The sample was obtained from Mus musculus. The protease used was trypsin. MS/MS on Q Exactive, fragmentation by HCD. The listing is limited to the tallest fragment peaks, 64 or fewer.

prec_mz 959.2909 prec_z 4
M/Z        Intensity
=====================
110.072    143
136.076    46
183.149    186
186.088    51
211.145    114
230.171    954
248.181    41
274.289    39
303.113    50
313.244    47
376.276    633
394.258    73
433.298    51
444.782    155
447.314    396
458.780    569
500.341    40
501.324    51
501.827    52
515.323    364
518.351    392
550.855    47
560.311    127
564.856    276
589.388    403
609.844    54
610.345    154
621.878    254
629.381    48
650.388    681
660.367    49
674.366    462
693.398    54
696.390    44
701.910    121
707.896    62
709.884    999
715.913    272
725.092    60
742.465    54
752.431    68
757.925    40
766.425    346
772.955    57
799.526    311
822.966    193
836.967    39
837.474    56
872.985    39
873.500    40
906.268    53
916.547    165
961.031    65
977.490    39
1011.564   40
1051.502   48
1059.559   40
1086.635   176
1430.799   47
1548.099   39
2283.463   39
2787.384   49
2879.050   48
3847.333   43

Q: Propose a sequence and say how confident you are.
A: {"(tmt)-K(tmt)AEEIVNGMIEAAK(tmt)PVYTQDC(cam)PLAAAK(tmt)": "firm, 99%"}

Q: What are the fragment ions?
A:
- imm Y, 136.076
- int(PL-CO), 183.149
- int(PL), 211.145
- whole tag, 230.171
- int(NGM), 303.113
- y(1), 376.276
- b(3)^2, 394.258
- y(2), 447.314
- b(4)^2, 458.780
- y(3)-H2O, 500.341
- y(3)-NH3, 501.324
- b(5)^2, 515.323
- y(3), 518.351
- b(6)^2, 564.856
- y(4), 589.388
- b(7)^2, 621.878
- int(EAAK(tmt)), 629.381
- b(8)^2, 650.388
- b(9)^2, 715.913
- y(6), 799.526
- b(11)^2, 836.967
- b(11)^2+i, 837.474
- b(4), 916.547
- y(25)^3, 1059.559
- b(14)^2, 1086.635
- b(9), 1430.799

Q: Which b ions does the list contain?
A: b3, b4, b5, b6, b7, b8, b9, b11 and b14.

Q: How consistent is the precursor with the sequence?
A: +2.7 ppm, based on a calculated m/z of 959.2883.

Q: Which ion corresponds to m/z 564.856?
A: The signal at m/z 564.856 is annotated b(6)^2: the first 6 residues (KAEEIV), charge 2+.

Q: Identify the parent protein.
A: Alanine--tRNA ligase, cytoplasmic (Aars1, Q8BGQ7), residues 651 to 677.